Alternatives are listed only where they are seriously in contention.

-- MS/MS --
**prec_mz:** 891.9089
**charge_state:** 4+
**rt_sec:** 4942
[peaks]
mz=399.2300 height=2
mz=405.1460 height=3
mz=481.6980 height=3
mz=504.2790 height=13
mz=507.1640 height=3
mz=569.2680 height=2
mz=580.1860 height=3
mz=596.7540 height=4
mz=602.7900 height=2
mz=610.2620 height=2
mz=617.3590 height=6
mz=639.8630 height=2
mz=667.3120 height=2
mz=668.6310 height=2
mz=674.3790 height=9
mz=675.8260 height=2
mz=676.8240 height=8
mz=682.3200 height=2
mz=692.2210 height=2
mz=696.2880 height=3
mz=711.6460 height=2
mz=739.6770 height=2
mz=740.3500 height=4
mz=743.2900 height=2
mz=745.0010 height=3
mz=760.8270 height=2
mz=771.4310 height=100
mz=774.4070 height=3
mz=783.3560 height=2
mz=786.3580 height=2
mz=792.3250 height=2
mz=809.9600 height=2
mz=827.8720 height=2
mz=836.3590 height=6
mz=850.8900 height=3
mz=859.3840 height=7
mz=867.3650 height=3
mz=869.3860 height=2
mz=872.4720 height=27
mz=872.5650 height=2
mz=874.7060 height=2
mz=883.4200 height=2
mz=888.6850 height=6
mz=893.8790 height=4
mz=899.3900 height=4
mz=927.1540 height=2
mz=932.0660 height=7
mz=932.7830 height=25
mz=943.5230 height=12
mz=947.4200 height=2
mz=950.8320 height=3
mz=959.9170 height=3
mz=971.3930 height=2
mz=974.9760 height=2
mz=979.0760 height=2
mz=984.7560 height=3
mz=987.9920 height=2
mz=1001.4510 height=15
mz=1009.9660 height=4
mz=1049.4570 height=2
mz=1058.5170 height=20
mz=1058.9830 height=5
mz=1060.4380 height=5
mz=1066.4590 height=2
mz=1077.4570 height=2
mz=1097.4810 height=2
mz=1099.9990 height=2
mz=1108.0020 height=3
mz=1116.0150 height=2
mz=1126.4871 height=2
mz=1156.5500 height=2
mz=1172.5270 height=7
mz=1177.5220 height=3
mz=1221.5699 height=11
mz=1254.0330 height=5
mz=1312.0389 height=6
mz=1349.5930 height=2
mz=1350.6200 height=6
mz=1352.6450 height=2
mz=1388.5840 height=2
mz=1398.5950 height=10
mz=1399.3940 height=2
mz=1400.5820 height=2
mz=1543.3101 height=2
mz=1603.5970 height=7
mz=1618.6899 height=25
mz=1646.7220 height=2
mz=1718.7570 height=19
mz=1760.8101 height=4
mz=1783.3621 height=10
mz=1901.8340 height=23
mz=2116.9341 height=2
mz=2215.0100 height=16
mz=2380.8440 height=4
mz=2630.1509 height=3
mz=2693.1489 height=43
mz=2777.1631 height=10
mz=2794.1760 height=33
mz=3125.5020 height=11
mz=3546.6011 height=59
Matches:
#1 NHEEEM(ox)KEFSNQVVGQVNVEM(diox)DATPGIDLTR (35%)
Precursor neutral mass: 3563.606 Da
Matched peaks: 504.2790 = y4+, 602.7900 = y11-NH3++, 617.3590 = y5+, 667.3120 = y12-NH3++, 674.3790 = y6+, 675.8260 = y12++, 696.2880 = b11++, 771.4310 = y7+, 836.3590 = b21+++, 859.3840 = b14++, 872.4720 = y8+, 874.7060 = b22+++, 932.0660 = b24+++, 943.5230 = y9+, 1001.4510 = b17++, 1049.4570 = b18-H2O++, 1108.0020 = b19++, 1172.5270 = b20++, 1221.5699 = y11+, 1254.0330 = b21++, 1350.6200 = y12+, 1388.5840 = b24-H2O++, 1618.6899 = b13+, 2215.0100 = b19+, 2693.1489 = b23+, 2777.1631 = b24-NH3+, 2794.1760 = b24+

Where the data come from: This sample is of Homo sapiens origin. Experimental condition: material: esophageal biopsy. Protein digestion was performed with trypsin. The measurements were made on timsTOF Pro 2.